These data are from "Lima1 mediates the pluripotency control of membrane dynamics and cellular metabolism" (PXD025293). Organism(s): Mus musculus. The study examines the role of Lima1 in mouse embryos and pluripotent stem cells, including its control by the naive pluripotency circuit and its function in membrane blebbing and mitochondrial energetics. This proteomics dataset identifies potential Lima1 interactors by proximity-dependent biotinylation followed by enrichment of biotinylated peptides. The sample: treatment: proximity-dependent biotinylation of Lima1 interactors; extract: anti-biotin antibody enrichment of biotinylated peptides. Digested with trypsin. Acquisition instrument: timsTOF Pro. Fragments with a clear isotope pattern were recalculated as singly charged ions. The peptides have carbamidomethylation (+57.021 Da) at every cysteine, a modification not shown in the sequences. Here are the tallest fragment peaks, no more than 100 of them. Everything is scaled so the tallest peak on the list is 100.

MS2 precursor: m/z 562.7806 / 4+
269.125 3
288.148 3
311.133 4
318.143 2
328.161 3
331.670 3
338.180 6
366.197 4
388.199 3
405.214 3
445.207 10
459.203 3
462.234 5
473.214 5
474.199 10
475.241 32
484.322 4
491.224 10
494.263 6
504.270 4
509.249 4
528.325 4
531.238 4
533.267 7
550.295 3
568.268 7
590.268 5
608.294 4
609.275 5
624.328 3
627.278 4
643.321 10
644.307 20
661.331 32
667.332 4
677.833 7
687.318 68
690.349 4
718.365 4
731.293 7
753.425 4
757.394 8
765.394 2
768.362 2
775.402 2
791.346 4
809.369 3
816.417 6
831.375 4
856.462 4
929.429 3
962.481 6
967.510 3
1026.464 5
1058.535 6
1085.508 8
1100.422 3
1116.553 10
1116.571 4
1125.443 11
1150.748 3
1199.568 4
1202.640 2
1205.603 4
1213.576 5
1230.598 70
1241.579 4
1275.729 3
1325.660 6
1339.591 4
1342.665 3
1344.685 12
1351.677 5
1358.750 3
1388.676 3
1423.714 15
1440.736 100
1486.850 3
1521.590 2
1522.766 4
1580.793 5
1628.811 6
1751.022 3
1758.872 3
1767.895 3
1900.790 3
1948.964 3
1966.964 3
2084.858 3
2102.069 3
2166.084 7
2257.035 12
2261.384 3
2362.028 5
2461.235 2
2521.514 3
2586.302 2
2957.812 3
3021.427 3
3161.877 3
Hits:
1. QAQYLGM[Oxidation]PINGPFKPDHYR (near certain)
Matched intensity: 56%; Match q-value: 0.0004; Neutral mass: 2247.093 Da; Residues the ladder does not order: Q1-Q3, L5-G6, P8-I9, G11-P12, F13-K14, Y18-R19
Annotation:
* 1440.736 = y12
* 1230.598 = y10
* 687.318 = y5
* 475.241 = y3
* 661.331 = b6
* 644.307 = b6-NH3
* 1423.714 = y12-NH3
* 491.224 = b4
* 643.321 = b6-H2O
* 474.199 = b4-NH3
* 1116.553 = y9
* 962.481 = y7
* 338.180 = y2
* 1213.576 = y10-NH3
* 1580.793 = y14-CH4SO
* 462.234 = int(QYLG)
* 473.214 = b4-H2O
* 590.268 = y4
* 311.133 = b3-NH3
* 269.125 = int(NGP)
* 328.161 = b3
* 405.214 = int(QYL)